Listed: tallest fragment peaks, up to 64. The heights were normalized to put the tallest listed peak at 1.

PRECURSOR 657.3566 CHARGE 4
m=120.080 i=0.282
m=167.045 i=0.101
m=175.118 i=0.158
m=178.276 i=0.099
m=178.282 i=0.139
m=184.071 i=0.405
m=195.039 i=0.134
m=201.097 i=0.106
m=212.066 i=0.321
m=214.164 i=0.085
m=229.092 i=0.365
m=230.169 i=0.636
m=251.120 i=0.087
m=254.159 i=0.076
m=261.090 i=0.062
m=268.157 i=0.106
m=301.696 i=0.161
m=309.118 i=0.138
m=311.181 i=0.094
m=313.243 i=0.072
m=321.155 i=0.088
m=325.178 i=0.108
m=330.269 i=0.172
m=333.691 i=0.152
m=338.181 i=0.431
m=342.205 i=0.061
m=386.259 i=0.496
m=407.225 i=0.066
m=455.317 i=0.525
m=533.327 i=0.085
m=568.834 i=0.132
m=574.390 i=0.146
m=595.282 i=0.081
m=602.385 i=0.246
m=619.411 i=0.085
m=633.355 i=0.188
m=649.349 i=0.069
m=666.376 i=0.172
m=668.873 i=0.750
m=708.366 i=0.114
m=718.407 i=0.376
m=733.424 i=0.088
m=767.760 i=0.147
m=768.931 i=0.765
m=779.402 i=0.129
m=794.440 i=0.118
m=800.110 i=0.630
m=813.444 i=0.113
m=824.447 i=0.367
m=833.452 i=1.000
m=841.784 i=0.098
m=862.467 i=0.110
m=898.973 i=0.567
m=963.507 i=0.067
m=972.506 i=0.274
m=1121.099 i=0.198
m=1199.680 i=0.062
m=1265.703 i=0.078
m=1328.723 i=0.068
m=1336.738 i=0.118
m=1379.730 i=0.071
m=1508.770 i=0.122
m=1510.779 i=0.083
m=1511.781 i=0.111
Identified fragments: 175.118 y1+ +R, 338.181 y2+ +Y, 595.282 y4+ +QE, 708.366 y5+ +L, 779.402 y6+ +A, 568.834 y7++ +K[TMT6plex], 1265.703 y8+ +E, 633.355 y8++, 1336.738 y9+ +A, 668.873 y9++, 718.407 y10++ +V, 768.931 y11++ +T, 833.452 y12++ +E, 898.973 y13++ +M, 972.506 y14++ +F, 767.760 y15+++ +K[TMT6plex], 800.110 y16+++ +P, 229.092 b2+ +NN, 342.205 b4++ +PK[TMT6plex], 321.155 y2-NH3+, 824.447 y12-H2O++, 963.507 y14-H2O++, 212.066 b2-NH3+, 309.118 b3-NH3+, 666.376 b4-NH3+, 333.691 b4-NH3++, 813.444 b5-NH3+, 407.225 b5-NH3++, 201.097 a2+, 261.090 internal ME, 455.317 internal PK[TMT6plex], 602.385 internal PK[TMT6plex]F, 733.424 internal PK[TMT6plex]FM, 862.467 internal PK[TMT6plex]FME, 120.080 imm F, 230.169 intact tag
Putative peptide: NNPK[TMT6plex]FMETVAEK[TMT6plex]ALQEYR
Conf.: 0.99
Alternative assignments: n/a
PTMs: a TMT 6/10/11-plex tag on K4 and a TMT 6/10/11-plex tag on K12; Chemical formula: C111[13C]8H190N28[15N]2O34S; Theoretical neutral mass: 2625.3991 Da; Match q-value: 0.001; Observed mass: 2625.397 Da

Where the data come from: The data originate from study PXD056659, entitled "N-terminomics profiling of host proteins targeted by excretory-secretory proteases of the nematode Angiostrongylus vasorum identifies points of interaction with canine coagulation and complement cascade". The study covers Canis lupus familiaris and Angiostrongylus vasorum. Sample details: material: serum; health: healthy; tmt channels: Angiostrongylus vasorum ESP-treated and PBS control, 5 dogs each; extract: post-polymer N-terminal peptides (TAILS). The digestion used trypsin. The measurements used Orbitrap Fusion Lumos as the mass spectrometer and HCD for fragmentation.